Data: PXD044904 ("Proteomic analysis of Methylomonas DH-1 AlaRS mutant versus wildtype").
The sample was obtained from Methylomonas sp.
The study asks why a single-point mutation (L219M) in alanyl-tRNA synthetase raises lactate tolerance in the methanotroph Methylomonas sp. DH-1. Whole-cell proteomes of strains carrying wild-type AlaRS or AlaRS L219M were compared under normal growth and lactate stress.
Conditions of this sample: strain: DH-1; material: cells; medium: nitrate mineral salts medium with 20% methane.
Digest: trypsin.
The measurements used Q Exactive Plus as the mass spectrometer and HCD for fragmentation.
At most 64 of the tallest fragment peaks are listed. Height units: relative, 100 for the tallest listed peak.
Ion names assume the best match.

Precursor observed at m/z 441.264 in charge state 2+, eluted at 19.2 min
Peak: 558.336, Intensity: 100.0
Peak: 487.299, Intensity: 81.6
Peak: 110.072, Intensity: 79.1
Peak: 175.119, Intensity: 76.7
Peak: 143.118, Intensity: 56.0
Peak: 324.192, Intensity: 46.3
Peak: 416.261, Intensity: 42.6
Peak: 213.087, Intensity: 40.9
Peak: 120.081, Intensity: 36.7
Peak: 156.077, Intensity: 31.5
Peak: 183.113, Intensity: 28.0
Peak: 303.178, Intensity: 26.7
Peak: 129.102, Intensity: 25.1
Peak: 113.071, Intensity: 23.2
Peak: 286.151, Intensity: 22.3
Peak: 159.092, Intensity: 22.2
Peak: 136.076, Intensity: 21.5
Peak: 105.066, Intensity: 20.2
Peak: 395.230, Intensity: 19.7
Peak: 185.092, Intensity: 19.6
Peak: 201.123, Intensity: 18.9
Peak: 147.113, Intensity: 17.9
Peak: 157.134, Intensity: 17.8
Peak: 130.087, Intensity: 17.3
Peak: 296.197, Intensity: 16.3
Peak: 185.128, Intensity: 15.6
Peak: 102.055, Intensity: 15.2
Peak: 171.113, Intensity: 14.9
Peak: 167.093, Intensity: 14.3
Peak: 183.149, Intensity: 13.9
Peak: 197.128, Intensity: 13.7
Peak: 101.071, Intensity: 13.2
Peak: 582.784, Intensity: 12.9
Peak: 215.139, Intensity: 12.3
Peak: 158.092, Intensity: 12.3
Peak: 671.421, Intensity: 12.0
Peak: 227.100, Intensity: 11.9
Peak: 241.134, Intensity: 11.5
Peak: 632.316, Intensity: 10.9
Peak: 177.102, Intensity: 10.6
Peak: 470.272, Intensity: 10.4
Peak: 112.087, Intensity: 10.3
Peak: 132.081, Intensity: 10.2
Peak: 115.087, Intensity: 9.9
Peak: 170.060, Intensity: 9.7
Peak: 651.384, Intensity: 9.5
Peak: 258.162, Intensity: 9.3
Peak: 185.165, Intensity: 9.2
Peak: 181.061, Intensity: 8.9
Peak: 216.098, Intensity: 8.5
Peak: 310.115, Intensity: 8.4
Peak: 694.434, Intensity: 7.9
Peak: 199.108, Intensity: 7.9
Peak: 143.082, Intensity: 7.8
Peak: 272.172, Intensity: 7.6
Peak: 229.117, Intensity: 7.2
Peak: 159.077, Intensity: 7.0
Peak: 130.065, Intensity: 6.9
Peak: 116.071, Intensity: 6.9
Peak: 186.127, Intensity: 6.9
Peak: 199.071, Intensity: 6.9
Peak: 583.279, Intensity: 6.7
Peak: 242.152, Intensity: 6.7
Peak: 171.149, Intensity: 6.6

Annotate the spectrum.
175.119 = y(1) | 303.178 = y(2) | 416.261 = y(3) | 487.299 = y(4) | 558.336 = y(5) | 671.421 = y(6) | 324.192 = b(3) | 395.230 = b(4) | 158.092 = y(1)-NH3 | 286.151 = y(2)-NH3 | 470.272 = y(4)-NH3 | 183.113 = a(2) | 296.197 = a(3) | 101.071 = immonium Q | 112.087 = immonium R-NH3

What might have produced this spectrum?
#1 (-17.03)-QVLAALQR (prob. 99%)

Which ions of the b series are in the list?
b3 and b4.

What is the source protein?
Ribonuclease G (A1356_19455, A0A177NDA9, Methylomonas koyamae), residues 355 to 362.